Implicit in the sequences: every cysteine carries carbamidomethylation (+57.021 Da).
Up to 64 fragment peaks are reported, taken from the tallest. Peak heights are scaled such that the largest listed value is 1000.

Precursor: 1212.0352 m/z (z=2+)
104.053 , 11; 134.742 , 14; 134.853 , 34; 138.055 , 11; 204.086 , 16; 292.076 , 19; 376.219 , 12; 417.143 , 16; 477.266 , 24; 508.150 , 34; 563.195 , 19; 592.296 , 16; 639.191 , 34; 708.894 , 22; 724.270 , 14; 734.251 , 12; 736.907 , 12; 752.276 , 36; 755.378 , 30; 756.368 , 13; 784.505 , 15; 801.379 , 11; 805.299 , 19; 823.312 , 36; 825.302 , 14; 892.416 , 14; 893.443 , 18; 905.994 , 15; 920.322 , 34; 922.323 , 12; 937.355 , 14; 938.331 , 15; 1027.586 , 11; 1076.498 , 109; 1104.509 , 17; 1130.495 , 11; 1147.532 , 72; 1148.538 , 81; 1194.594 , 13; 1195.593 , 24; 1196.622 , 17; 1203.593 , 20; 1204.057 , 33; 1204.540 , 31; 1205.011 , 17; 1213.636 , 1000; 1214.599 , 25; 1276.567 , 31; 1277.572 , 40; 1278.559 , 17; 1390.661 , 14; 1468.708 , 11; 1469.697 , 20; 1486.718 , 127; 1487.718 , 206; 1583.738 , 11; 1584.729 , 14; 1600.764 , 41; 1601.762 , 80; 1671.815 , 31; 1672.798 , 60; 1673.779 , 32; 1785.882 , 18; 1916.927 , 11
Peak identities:
y3+ +TQK: 376.219
y4+ +T: 477.266
y5+ +D: 592.296
y7+ +HY: 892.416
y9+ +PS: 1076.498
y10+ +A: 1147.532
y11+ +E: 1276.567
y13+ +PL: 1486.718
y14+ +N: 1600.764
y15+ +A: 1671.815
b4+: 508.150
b5+ +M: 639.191
b6+ +L: 752.276
b7+ +A: 823.312
b8+ +N: 937.355
y10-NH3+: 1130.495
y13-H2O+: 1468.708
y13-NH3+: 1469.697
y14-NH3+: 1583.738
b7-H2O+: 805.299
b8-NH3+: 920.322
imm M: 104.053
y10+ isotope: 1148.538
y11+ isotope: 1277.572
y13+ isotope: 1487.718
y14-NH3+ isotope: 1584.729
Candidate: TDMCMLANPLEAPSHYDTTQK
Chance of being right: 99%
Modified residues: only the fixed ones | Chemical formula: C101H159N27O36S3 | Theoretical neutral mass: 2422.0603 Da | Share of listed intensity explained: 38% | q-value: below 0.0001 | Residues whose order the peaks leave open: T1-C4, P9-L10, P13-S14, H15-Y16, T19-K21

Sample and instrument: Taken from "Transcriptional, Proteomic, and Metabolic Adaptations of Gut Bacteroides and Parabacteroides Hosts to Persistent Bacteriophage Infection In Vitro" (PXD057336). Digestion: trypsin. The peptide ions were fragmented by HCD; the mass spectrometer was Orbitrap Exploris 480.